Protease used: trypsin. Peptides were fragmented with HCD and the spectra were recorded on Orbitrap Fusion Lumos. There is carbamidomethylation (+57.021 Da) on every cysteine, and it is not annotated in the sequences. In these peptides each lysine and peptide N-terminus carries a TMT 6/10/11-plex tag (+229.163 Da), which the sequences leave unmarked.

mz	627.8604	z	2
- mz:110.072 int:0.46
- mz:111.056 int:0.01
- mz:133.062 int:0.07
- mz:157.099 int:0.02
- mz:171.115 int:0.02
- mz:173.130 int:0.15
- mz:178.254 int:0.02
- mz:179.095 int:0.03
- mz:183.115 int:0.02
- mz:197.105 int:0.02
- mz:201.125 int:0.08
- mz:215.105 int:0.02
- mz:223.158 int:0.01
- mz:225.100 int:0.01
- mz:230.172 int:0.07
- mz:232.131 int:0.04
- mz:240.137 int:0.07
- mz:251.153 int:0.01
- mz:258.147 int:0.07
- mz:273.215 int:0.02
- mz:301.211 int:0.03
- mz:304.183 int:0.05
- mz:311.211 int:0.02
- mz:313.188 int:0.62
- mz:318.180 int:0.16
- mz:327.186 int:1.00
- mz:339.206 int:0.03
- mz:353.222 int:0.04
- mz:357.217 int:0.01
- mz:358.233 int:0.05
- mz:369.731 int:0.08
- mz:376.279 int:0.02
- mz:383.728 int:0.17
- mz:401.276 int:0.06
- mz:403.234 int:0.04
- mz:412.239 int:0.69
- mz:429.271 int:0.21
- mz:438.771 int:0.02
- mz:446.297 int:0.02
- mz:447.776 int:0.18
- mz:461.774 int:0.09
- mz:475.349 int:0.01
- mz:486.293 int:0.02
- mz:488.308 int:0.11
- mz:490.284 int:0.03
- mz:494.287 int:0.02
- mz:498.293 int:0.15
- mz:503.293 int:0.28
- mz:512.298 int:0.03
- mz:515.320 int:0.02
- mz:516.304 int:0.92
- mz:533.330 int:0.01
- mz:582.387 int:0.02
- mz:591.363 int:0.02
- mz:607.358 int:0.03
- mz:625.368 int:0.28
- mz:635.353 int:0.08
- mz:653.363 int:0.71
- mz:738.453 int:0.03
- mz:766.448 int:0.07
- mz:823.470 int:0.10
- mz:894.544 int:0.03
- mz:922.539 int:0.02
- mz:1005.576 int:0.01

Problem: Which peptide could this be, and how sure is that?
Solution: AGASHIGVTVN
Posterior probability: 0.99

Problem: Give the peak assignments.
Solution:
mz,ion
110.072,H immonium
133.062,y1
157.099,GV internal
171.115,IG internal
173.130,VT-CO internal
183.115,VT-H2O internal
197.105,SH-CO internal
201.125,VT internal
215.105,y2-NH3
223.158,HI-CO internal
225.100,SH internal
230.172,intact tag
232.131,y2
240.137,GVT-H2O internal
251.153,HI internal
258.147,GVT internal
273.215,a1
301.211,b1
318.180,b5-H2O++
327.186,b5++
357.217,GVTV internal
358.233,b2
383.728,b6++
401.276,a3
403.234,b7-H2O++
412.239,b7++
429.271,b3
461.774,b8++
488.308,a4
498.293,b4-H2O
503.293,b9-H2O++
512.298,b9++
516.304,b4
625.368,a5
635.353,b5-H2O
653.363,b5
738.453,a6
766.448,b6
823.470,b7
894.544,a8
922.539,b8
1005.576,b9-H2O

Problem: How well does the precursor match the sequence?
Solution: The theoretical value, m/z 627.8538, yields a relative error of +10.5 ppm.